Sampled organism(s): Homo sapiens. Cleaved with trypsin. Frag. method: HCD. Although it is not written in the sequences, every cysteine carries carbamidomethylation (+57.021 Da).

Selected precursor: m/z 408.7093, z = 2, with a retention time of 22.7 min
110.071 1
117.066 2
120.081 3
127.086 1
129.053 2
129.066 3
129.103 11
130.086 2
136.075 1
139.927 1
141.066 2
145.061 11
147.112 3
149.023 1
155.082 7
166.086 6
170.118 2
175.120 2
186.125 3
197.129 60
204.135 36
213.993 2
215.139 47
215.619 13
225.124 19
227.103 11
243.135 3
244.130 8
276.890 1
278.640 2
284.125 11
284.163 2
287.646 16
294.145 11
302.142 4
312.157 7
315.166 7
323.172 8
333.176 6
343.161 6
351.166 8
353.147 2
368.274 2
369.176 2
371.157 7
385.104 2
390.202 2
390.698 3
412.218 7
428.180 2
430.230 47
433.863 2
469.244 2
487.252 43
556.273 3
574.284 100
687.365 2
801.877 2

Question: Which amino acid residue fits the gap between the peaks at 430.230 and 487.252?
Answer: Difference 57.022, in line with glycine (G) (residue mass 57.021).

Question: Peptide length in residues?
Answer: It has 8 residues.

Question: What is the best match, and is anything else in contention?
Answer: ELSGPEGK
Reliability: very high

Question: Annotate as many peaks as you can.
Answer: y1 at 147.112, y2 at 204.135, y3 at 333.176, y4 at 430.230, y4++ at 215.619, y5 at 487.252, y5++ at 244.130, y6 at 574.284, y6++ at 287.646, y7 at 687.365, b2 at 243.135, y1-H2O at 129.103, y1-NH3 at 130.086, y2-H2O at 186.125, y3-H2O at 315.166, y4-H2O at 412.218, y5-H2O at 469.244, y6-H2O at 556.273, y6-H2O++ at 278.640, b2-H2O at 225.124, b3-H2O at 312.157, b4-H2O at 369.176, a2 at 215.139, int. SG-CO at 117.066, int. GP-CO at 127.086, int. SG at 145.061, int. GP at 155.082, int. PE at 227.103, int. GPE at 284.125, int. SGPE at 371.157

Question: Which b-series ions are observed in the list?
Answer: b2.